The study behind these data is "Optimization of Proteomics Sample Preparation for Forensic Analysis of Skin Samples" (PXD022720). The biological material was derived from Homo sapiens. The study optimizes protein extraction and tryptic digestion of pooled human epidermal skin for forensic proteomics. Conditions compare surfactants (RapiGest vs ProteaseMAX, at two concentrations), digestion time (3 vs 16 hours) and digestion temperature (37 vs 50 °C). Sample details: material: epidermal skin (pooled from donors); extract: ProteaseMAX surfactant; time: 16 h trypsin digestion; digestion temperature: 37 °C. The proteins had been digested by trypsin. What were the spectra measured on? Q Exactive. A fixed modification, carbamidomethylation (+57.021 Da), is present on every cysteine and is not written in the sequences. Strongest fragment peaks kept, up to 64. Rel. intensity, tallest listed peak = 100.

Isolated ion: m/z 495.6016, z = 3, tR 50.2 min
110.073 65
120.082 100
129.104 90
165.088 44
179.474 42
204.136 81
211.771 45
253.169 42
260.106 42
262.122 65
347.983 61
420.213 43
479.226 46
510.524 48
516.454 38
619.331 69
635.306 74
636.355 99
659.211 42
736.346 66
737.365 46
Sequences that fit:
1. KFFNVLTTNTDGK 90%
Monoisotopic mass: 1483.7671 Da | Bonds covered: 5 of 12 | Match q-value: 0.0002 | Organism: Homo sapiens | Observed mass: 1483.783 Da | Residues whose order the peaks leave open: K1-V5, T8-N9, T10-D11, G12-K13
Ion assignments: {"204.136": "y2", "420.213": "y4", "635.306": "y6", "736.346": "y7", "636.355": "b5", "129.104": "y1-H2O", "619.331": "b5-NH3", "262.122": "internal FN", "120.082": "Imm-F"}